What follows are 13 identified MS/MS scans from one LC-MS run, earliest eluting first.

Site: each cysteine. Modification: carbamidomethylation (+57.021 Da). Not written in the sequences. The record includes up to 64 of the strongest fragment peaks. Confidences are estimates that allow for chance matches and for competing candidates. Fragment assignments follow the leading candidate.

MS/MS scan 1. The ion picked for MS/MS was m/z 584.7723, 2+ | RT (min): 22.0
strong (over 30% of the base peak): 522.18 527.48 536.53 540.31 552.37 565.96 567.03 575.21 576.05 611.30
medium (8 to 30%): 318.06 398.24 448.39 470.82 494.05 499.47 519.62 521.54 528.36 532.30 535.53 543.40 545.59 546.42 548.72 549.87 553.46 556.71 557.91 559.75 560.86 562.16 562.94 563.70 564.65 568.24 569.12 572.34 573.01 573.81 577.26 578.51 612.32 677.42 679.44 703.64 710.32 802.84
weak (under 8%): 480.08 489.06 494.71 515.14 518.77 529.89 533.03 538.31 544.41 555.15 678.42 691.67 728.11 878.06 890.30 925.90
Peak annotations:
- y4, 448.39
- y5, 611.30
- y6, 710.32
- y8^2, 470.82
- b5-18, 540.31
- parent-18^2, 576.05
- y5 isotope, 612.32
Ranking: {"EVETVYEDGK": "90%"}

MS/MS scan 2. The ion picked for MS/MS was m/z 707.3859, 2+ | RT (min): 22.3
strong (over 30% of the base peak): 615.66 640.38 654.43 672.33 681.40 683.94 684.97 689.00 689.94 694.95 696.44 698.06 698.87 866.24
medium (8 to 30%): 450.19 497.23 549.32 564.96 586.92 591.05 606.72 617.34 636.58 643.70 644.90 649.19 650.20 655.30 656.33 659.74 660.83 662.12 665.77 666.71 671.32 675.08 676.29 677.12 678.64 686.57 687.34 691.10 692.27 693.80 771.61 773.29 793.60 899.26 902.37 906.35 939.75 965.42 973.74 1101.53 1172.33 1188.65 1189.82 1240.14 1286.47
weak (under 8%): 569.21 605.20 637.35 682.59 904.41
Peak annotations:
- y8, 902.37
- y10, 1101.53
- y11, 1188.65
- b8, 899.26
- y5-18, 497.23
- y7 or b7, 771.61
- parent-18^2, 698.06
- y11 isotope, 1189.82
Ranking: {"KPSQAMQQGGIIR": "90%"}

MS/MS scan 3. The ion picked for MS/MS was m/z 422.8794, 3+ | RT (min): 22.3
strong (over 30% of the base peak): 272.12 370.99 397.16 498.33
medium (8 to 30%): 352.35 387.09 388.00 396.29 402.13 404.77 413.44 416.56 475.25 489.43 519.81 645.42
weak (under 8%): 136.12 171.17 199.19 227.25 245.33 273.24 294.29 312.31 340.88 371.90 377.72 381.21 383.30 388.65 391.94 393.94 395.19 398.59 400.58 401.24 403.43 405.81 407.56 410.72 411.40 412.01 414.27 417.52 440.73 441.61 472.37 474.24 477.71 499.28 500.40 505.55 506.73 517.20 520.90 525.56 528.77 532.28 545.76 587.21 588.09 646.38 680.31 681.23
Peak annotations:
- y2, 272.12
- y3, 387.09
- y4, 474.24
- y5, 587.21
- b4, 517.20
- b5, 680.31
- b6^2, 397.16
- b8^2, 498.33
- b8-18^2, 489.43
- Imm-Y, 136.12
- b5 isotope, 681.23
Ranking: {"HHEIYLSDPR": "99%"}

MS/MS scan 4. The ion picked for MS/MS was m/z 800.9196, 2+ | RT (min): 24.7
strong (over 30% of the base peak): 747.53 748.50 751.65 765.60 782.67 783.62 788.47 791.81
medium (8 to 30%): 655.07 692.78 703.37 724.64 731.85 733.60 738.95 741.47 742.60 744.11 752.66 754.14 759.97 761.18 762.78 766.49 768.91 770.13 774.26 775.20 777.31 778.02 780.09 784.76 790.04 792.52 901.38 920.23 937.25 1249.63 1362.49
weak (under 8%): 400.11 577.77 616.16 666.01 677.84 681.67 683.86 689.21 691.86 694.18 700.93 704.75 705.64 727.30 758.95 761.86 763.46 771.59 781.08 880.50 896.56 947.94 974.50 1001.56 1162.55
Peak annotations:
- y6, 703.37
- y9, 974.50
- y11, 1162.55
- y12, 1249.63
- y13, 1362.49
- b9-18, 880.50
- parent-18^2, 791.81
Ranking: {"HTLSTSGTIAENTLR": "90%"}

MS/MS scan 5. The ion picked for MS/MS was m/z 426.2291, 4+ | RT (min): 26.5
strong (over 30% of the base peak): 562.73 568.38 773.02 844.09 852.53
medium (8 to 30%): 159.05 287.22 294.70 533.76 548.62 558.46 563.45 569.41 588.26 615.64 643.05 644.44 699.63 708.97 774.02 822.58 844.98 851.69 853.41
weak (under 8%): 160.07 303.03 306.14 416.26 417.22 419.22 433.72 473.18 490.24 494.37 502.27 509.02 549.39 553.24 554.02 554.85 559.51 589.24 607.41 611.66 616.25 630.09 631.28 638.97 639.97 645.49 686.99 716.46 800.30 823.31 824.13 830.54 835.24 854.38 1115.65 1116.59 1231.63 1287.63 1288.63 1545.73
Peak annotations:
- y7^2, 433.72
- y8^2, 502.27
- y10^2, 615.64
- b5, 473.18
- b11^2, 607.41
- b6-18, 568.38
- a6 or y9^2, 558.46
- b6-18 isotope, 569.41
Ranking: {"SSNIALIHYVDGEKR": "95%"}

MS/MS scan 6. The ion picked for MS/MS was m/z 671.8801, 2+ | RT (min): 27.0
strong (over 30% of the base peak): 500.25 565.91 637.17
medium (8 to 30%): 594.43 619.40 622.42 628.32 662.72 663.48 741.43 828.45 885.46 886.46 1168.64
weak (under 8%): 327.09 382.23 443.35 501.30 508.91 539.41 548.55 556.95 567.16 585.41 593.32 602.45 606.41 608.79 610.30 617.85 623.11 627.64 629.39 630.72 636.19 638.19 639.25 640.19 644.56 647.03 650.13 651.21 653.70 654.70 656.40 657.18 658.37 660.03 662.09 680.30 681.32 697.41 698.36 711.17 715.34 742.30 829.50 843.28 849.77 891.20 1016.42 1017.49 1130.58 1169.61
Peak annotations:
- y4, 500.25
- y5, 628.32
- y6, 741.43
- y7, 828.45
- y8, 885.46
- y9, 1016.42
- y10, 1130.58
- y10^2, 565.91
- y11^2, 622.42
- b3, 327.09
- b7, 715.34
- b11, 1168.64
- y5-18, 610.30
- b7-18, 697.41
- b7-17, 698.36
- parent-18^2, 662.72
- y4 isotope, 501.30
- y5 isotope, 629.39
- y6 isotope, 742.30
- y7 isotope, 829.50
- y8 isotope, 886.46
- y9 isotope, 1017.49
- b11 isotope, 1169.61
Ranking: {"VLNMGSIKPIDR": "99%"}

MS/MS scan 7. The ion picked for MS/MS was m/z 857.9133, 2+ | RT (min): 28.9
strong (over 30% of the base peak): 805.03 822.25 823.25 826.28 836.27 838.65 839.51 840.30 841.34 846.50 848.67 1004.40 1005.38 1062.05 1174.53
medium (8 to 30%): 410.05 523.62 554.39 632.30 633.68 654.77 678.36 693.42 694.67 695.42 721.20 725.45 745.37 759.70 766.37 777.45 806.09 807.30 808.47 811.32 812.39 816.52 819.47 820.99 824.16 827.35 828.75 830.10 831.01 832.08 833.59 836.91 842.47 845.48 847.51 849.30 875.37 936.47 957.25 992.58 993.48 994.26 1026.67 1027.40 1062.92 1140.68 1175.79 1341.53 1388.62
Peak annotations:
- y5, 632.30
- y7, 875.37
- y8, 1004.40
- y10, 1174.53
- y12, 1388.62
- b7, 840.30
- b11, 1341.53
- b3-18, 410.05
- b6-18, 693.42
- parent-18^2, 848.67
- b7 isotope, 841.34
- y8 isotope, 1005.38
Ranking: {"YYTIGLEENEEVQK": "90%"}

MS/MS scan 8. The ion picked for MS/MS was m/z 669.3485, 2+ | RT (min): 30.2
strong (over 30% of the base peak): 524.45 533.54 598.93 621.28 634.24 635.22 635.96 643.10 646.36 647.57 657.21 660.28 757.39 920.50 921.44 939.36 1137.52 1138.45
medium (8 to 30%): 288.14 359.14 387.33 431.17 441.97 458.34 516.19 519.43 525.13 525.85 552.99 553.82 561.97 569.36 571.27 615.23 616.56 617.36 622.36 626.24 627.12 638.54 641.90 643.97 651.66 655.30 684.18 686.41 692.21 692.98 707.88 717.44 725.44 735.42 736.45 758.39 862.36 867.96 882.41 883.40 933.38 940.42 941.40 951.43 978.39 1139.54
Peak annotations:
- y2, 288.14
- y3, 387.33
- y4, 458.34
- y5, 571.27
- y6, 686.41
- y7, 757.39
- y8, 920.50
- y10, 1137.52
- y10^2, 569.36
- b9, 951.43
- b6-18, 634.24
- b8-18, 862.36
- b9-18, 933.38
- parent-18^2, 660.28
- y7 isotope, 758.39
- y8 isotope, 921.44
- y10 isotope, 1138.45
Ranking: {"TVGCYADIAVIR": "99%"}

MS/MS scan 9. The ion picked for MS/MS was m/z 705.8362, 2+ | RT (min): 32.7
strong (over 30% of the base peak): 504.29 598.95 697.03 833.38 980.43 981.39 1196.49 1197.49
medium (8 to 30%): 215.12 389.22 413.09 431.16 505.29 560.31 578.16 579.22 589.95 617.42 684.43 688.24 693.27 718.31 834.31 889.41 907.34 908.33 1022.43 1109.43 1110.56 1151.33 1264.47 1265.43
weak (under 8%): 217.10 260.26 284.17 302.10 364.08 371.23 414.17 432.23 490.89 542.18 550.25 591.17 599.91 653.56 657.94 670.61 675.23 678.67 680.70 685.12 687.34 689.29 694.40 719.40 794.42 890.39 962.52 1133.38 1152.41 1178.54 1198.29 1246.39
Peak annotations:
- y2, 260.26
- y3, 389.22
- y4, 504.29
- y5, 617.42
- y6, 718.31
- y7, 833.38
- y8, 980.43
- y8^2, 490.89
- y9, 1109.43
- y10, 1196.49
- y10^2, 598.95
- b2, 215.12
- b3, 302.10
- b4, 431.16
- b5, 578.16
- b6, 693.27
- b8, 907.34
- b9, 1022.43
- b10, 1151.33
- b11, 1264.47
- y3-18, 371.23
- y8-18, 962.52
- y10-18, 1178.54
- y10-18^2, 589.95
- b3-18, 284.17
- b4-18, 413.09
- b5-18, 560.31
- b6-18, 675.23
- b8-18, 889.41
- b10-18, 1133.38
- b11-18, 1246.39
- a5, 550.25
- parent-18^2, 697.03
- b4-18 isotope, 414.17
- b4 isotope, 432.23
- y4 isotope, 505.29
- b5 isotope, 579.22
- b6 isotope, 694.40
- y6 isotope, 719.40
- y7 isotope, 834.31
- b8-18 isotope, 890.39
- b8 isotope, 908.33
- y8 isotope, 981.39
- y9 isotope, 1110.56
- b10 isotope, 1152.41
- y10 isotope, 1197.49
- b11 isotope, 1265.43
Ranking: {"DVSEFDTLDELK": "99%"}

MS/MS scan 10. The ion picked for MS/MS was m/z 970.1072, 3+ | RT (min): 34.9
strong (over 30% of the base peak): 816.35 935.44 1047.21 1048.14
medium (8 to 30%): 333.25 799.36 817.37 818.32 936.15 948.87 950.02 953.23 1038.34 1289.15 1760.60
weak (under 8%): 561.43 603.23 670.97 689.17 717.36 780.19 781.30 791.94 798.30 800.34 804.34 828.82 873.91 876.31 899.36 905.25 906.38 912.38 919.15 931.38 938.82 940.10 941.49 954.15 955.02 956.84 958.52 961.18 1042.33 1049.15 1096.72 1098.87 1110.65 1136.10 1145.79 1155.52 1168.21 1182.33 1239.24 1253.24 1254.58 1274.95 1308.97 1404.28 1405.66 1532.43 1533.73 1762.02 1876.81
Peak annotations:
- y3, 333.25
- y5, 561.43
- y16^2, 948.87
- y18^2, 1047.21
- y19^2, 1096.72
- b6, 717.36
- b7, 816.35
- b12^2, 670.97
- b16, 1876.81
- b19^2, 1110.65
- b21^2, 1239.24
- b7-18, 798.30
- b7-17, 799.36
- y18-18^2 or y18-17^2, 1038.34
- b7-17 isotope, 800.34
- b7 isotope, 817.37
Ranking: {"MQNDLDVPVQISEEDYDDIQEVDAK": "90%"}

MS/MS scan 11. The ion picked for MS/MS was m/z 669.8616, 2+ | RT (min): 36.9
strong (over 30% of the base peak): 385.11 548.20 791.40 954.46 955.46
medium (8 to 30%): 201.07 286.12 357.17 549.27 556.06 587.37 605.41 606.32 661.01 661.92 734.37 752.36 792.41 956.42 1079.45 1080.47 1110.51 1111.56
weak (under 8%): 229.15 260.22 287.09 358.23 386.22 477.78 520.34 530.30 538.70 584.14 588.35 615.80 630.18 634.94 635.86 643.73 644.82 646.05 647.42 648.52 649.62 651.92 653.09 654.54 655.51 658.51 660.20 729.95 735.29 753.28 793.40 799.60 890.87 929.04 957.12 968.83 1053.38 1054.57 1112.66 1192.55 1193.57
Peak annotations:
- y2, 260.22
- y5, 587.37
- y6, 734.37
- y7, 791.40
- y8, 954.46
- y8^2, 477.78
- y10, 1110.51
- y10^2, 556.06
- b2, 229.15
- b3, 286.12
- b4, 385.11
- b5, 548.20
- b6, 605.41
- b7, 752.36
- b10, 1079.45
- b11, 1192.55
- b5-18, 530.30
- a2, 201.07
- a4, 357.17
- a5, 520.34
- parent-18^2, 661.01
- b4 isotope, 386.22
- b5 isotope, 549.27
- y5 isotope, 588.35
- y6 isotope, 735.29
- b7 isotope, 753.28
- y7 isotope, 792.41
- y8 isotope, 955.46
- y10 isotope, 1111.56
Ranking: {"DIGVYGFPMVIK": "99%"}

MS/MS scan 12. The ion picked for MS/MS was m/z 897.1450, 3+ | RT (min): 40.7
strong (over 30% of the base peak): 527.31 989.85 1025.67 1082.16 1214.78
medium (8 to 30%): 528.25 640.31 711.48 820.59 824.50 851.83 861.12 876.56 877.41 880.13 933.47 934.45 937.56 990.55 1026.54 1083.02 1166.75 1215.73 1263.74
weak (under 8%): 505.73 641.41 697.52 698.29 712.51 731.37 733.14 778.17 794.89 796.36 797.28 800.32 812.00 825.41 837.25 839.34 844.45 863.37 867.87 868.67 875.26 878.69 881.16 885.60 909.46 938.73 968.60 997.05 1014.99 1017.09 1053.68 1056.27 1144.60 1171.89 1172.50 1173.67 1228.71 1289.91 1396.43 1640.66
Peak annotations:
- y5, 527.31
- y6, 640.31
- y7, 711.48
- y8, 824.50
- y9, 937.56
- y18^2, 997.05
- y19^2, 1053.68
- y21^2, 1166.75
- b7, 796.36
- b14^2, 820.59
- b16^2, 933.47
- b17^2, 989.85
- b18^2, 1025.67
- b19^2, 1082.16
- b15-18^2, 867.87
- b22-18^2, 1214.78
- y5 isotope, 528.25
- y6 isotope, 641.41
- y7 isotope, 712.51
- y9 isotope, 938.73
Ranking: {"EDIPEIVEDEQVNEIIIALPSVPK": "90%"}

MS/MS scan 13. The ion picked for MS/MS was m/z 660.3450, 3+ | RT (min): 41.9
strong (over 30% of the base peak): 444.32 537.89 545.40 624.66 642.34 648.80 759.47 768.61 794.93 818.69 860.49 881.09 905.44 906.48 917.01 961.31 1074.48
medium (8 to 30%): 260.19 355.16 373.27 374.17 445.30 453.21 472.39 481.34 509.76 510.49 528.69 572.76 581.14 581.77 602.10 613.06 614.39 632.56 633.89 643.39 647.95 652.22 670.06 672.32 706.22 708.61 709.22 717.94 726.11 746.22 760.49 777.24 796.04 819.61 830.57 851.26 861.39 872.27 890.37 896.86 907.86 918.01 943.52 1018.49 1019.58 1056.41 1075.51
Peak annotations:
- y2, 260.19
- y3, 373.27
- y4, 444.32
- y5, 545.40
- y8, 905.44
- y8^2, 453.21
- y9, 1018.49
- y9^2, 509.76
- y11^2, 602.10
- y14^2, 794.93
- y15^2, 830.57
- y16^2, 881.09
- b7, 777.24
- b8, 890.37
- b9, 961.31
- b9^2, 481.34
- b10, 1074.48
- b10^2, 537.89
- b11^2, 581.77
- b13^2, 717.94
- b14^2, 768.61
- b16^2, 860.49
- b17^2, 917.01
- b9-18^2, 472.39
- b10-18^2, 528.69
- b14-18^2, 759.47
- y4 isotope, 445.30
- y8 isotope, 906.48
- b10 isotope, 1075.51
Ranking: {"SMTAEEQLAISCLTAILK": "99%"}

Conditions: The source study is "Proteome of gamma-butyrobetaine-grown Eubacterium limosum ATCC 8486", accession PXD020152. The material is from Eubacterium limosum. Recorded for this sample: strain: ATCC 8486; genome: CP019962.1; material: cells; treatment: gamma-butyrobetaine as growth substrate; dose: 50 mM; medium: defined anaerobic low salt medium. Digestion protease: trypsin. The instrument was Orbitrap Fusion. Fragment masses are of low resolution, good to about 0.5 m/z.